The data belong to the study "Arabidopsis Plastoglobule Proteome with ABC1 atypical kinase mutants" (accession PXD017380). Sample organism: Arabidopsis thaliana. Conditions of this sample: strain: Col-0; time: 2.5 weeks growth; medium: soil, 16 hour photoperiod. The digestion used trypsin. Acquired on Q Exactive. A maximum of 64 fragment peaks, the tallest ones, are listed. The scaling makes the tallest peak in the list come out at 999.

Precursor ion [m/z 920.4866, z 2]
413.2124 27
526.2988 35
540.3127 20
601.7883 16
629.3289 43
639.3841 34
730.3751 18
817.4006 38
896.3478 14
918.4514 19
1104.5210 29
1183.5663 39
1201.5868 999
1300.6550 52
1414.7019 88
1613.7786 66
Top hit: LIAQNVPWTSTPEDIR
Confidence: high
Chemical formula: C82H130N22O26 | Mass error: +3.3 ppm | Explained intensity: 96% | Bond coverage: 9 of 15 | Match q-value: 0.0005 | Precursor neutral mass: 1838.959 Da
Matched peaks:
413.2124 27 int. AQNV
526.2988 35 none
540.3127 20 b5
601.7883 16 none
629.3289 43 y5
639.3841 34 b6
730.3751 18 y6
817.4006 38 y7
896.3478 14 none
918.4514 19 y8
1104.5210 29 y9
1183.5663 39 y10-H2O
1201.5868 999 y10
1300.6550 52 y11
1414.7019 88 y12
1613.7786 66 y14